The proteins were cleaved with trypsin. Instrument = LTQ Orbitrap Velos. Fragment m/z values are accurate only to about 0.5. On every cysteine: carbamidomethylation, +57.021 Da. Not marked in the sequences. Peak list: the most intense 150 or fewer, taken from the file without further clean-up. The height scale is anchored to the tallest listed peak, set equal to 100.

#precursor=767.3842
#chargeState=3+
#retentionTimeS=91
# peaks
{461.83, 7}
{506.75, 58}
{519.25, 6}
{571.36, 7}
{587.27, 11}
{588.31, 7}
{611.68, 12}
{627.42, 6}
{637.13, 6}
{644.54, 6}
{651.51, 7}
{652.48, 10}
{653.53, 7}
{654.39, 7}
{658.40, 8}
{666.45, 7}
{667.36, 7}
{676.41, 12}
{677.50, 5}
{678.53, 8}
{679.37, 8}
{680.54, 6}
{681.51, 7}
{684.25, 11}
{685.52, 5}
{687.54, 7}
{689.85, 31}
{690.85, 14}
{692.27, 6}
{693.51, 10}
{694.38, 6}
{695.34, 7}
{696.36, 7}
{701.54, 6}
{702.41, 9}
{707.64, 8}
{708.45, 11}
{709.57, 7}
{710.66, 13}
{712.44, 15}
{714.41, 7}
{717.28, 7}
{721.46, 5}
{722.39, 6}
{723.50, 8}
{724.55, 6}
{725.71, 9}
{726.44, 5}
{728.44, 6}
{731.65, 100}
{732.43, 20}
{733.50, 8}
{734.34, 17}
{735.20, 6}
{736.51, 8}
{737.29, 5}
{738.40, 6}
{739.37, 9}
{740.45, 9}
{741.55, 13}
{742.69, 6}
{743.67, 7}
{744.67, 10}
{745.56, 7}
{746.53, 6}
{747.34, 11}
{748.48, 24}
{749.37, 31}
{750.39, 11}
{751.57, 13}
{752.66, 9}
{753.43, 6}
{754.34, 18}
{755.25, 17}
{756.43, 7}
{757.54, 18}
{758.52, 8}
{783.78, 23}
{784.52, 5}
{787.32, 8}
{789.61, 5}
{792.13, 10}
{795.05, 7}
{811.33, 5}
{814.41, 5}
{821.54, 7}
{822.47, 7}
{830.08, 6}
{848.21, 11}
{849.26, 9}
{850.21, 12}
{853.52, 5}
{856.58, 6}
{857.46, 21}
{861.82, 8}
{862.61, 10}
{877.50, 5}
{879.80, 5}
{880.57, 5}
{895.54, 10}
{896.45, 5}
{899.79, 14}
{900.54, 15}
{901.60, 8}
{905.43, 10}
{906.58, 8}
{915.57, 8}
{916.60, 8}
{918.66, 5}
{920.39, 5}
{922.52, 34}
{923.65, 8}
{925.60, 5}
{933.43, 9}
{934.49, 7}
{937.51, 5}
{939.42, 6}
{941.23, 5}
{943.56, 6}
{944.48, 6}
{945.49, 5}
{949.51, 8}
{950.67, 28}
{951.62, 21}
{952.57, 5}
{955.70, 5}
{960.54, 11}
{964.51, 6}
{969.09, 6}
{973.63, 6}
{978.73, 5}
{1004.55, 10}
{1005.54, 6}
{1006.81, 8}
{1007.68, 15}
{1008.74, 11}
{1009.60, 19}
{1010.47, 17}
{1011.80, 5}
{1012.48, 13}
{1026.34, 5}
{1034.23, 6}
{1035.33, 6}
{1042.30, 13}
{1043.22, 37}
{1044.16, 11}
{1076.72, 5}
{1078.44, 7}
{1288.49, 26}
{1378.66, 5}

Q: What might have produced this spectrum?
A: GAMLDVFSQEPLPQESPLWR
Confidence: 90%
Could also be: none close

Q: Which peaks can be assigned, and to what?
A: 506.75 -> y8++, 571.36 -> y4, 587.27 -> b6, 611.68 -> y10++, 658.40 -> y5, 676.41 -> y11++, 693.51 -> b13++, 734.34 -> b7, 735.20 -> b7 13C, 740.45 -> y12++, 757.54 -> b14++, 783.78 -> y13++, 787.32 -> y6, 857.46 -> y14++, 915.57 -> y7, 949.51 -> b9, 1012.48 -> y8, 1078.44 -> b10, 1288.49 -> b12

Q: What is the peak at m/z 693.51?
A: The ion b13++ gives the peak at m/z 693.51; it corresponds to the first 13 residues (GAMLDVFSQEPLP), charge 2+.

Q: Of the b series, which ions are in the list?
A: b6, b7, b9, b10, b12, b13 and b14.